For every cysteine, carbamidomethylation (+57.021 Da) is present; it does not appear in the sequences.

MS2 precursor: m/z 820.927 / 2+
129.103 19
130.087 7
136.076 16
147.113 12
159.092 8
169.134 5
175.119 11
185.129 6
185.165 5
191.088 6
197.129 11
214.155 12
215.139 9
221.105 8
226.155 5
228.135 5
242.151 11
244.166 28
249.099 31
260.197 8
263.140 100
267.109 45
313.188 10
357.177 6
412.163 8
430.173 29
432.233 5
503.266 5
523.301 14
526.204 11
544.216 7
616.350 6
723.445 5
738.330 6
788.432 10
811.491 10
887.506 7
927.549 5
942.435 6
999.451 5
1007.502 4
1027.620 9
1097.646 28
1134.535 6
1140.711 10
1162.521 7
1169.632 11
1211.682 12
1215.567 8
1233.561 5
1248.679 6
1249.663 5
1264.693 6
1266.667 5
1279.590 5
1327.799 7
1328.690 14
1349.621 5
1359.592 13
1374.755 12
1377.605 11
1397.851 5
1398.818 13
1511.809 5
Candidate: EHYNPIVTALAGMPK - 99%
PTMs: none
Monoisotopic mass: 1639.8392 Da
Intensity explained: 45%
Marked peaks: 147.113 y1, 244.166 y2, 432.233 y4, 503.266 y5, 616.350 y6, 788.432 y8, 887.506 y9, 1097.646 y11, 1211.682 y12, 1374.755 y13, 1511.809 y14, 267.109 b2, 430.173 b3, 544.216 b4, 129.103 y1-H2O, 130.087 y1-NH3, 226.155 y2-H2O, 249.099 b2-H2O, 412.163 b3-H2O, 526.204 b4-H2O, 1007.502 b9-H2O, 242.151 int LAG, 313.188 int ALAG, 136.076 Imm-Y

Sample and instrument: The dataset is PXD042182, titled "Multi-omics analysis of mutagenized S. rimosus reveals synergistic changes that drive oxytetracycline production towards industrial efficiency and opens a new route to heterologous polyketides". The sample was sourced from Streptomyces rimosus subsp. rimosus. The sample: material: cells. Digestion protease: trypsin. Data acquired on Q Exactive HF. Peaks come from MaxQuant's processed lists, in which most multiply charged fragments are given as 1+.